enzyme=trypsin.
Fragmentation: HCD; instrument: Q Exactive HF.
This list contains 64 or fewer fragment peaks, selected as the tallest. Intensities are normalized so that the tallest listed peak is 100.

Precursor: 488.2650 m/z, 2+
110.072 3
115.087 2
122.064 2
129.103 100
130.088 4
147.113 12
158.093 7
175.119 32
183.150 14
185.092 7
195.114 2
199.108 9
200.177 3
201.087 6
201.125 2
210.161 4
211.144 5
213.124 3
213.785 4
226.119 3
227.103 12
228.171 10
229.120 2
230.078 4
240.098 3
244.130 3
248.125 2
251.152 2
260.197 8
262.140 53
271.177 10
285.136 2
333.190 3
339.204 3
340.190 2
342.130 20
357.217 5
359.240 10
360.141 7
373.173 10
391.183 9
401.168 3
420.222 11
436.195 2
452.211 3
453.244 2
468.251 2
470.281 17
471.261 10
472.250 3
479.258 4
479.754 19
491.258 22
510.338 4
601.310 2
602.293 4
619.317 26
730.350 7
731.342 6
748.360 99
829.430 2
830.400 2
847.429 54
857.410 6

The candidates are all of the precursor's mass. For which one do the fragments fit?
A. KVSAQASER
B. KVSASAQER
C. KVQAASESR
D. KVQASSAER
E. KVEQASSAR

E fits best. Number of matched b and y ions: 4 for A, 4 for B, 4 for C, 4 for D and 9 for E.

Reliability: 0.99
Peak annotations: 158.093 (y1-17); 175.119 (y1); 200.177 (a2); 201.125 (VE-28 internal); 210.161 (b2-18); 211.144 (b2-17); 228.171 (b2); 229.120 (VE internal); 333.190 (y3); 339.204 (b3-18); 340.190 (b3-17); 357.217 (b3); 420.222 (y4); 468.251 (b4-17); 479.258 (prec-18^2+); 479.754 (prec-17^2+); 491.258 (y5); 601.310 (y6-18); 602.293 (y6-17); 619.317 (y6); 730.350 (y7-18); 748.360 (y7); 830.400 (y8-17); 847.429 (y8)